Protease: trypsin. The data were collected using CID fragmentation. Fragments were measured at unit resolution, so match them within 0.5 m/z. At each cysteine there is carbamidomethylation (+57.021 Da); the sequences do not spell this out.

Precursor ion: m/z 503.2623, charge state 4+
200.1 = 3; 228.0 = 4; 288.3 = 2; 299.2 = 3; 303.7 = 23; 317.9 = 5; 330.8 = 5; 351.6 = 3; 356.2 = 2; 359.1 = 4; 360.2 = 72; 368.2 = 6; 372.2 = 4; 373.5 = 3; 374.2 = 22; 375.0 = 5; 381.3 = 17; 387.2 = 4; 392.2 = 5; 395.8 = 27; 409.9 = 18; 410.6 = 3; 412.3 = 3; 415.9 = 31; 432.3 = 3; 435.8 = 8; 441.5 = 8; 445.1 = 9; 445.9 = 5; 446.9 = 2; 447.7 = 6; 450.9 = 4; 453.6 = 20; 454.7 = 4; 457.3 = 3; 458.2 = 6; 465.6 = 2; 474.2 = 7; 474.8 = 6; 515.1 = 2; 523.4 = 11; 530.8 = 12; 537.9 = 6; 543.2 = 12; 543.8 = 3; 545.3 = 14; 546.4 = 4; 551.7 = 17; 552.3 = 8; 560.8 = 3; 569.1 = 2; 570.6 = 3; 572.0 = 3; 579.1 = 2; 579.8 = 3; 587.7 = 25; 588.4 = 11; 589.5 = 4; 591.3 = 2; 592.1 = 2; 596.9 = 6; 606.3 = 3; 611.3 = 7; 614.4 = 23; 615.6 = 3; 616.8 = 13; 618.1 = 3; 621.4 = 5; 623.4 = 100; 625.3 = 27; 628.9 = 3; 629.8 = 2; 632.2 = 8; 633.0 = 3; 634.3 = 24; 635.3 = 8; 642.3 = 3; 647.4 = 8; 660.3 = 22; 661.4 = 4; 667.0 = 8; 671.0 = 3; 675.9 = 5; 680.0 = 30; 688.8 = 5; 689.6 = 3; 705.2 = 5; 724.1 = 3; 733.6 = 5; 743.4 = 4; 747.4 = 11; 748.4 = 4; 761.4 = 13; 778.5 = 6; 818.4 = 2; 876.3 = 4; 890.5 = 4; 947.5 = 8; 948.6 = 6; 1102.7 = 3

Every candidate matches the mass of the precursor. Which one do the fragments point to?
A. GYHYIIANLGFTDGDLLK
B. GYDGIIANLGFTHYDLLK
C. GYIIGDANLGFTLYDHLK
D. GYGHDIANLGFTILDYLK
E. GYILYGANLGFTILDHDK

A.

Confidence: very strong, 99%
Identified fragments:
mz,ion
623.4,y12-18^2+
680.0,y13-18^2+
625.3,b11^2+
634.3,b5
374.2,b6^2+
660.3,y6
409.9,b7^2+
551.7,b10^2+
381.3,y7^2+
545.3,y5
616.8,b11-17^2+ or b11-18^2+
761.4,y7
530.8,y10-18^2+
523.4,b9^2+
747.4,b6
947.5,y9-18
667.0,b12-18^2+
635.3,b5 isotope
948.6,y9-18 isotope
675.9,b12^2+
890.5,y8-18
748.4,b6 isotope
546.4,y5 isotope
743.4,y7-18
661.4,y6 isotope
642.3,y6-18
818.4,b7